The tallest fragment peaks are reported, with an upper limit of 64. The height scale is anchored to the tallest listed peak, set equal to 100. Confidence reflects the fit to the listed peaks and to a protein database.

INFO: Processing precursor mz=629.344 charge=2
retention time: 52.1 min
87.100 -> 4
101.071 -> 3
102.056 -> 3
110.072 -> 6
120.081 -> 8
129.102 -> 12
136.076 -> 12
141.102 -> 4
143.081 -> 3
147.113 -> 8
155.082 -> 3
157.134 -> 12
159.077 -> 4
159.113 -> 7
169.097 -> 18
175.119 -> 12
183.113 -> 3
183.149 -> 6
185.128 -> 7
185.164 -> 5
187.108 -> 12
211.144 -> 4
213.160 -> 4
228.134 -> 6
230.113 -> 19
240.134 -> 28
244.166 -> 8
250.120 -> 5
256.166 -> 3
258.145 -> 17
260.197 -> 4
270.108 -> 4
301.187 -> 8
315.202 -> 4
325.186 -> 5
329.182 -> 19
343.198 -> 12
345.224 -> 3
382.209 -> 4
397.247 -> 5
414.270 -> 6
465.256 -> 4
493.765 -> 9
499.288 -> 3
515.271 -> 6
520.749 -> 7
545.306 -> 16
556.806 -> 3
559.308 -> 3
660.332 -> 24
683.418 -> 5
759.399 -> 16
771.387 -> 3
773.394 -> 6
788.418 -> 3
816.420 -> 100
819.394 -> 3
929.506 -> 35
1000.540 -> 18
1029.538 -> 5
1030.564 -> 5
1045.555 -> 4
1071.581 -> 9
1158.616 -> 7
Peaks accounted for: 175.119: y1+ +R | 345.224: y3+ +VA | 545.306: y5+ +AE | 660.332: y6+ +D | 759.399: y7+ +V | 816.420: y8+ +G | 929.506: y9+ +L | 465.256: y9++ | 1000.540: y10+ +A | 1071.581: y11+ +A | 1158.616: y12+ +S | 187.108: b2+ +VS | 258.145: b3+ +A | 329.182: b4+ +A | 499.288: b6+ +LG | 169.097: b2-H2O+ | 240.134: b3-H2O+ | 159.113: a2+ | 301.187: a4+ | 143.081: internal AA | 157.134: internal AL-CO | 159.077: internal SA | 185.128: internal AL | 230.113: internal SAA | 256.166: internal AAL | 343.198: internal SAAL | 102.056: E immonium
Proposed peptides: {"VSAALGVDAEVAR": "secure, 99%"}
PTMs: none
Elemental formula: C53H92N16O19
Calculated mass: 1256.6725 Da
Backbone bonds with an ion: 10 of 12
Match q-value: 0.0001

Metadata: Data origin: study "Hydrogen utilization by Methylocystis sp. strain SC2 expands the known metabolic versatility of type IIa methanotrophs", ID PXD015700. Source species: Methylocystis hydrogenophila. Sample conditions: strain: SC2; material: cells. Enzymatic digestion was performed using trypsin. The mass spectrometer was Q Exactive.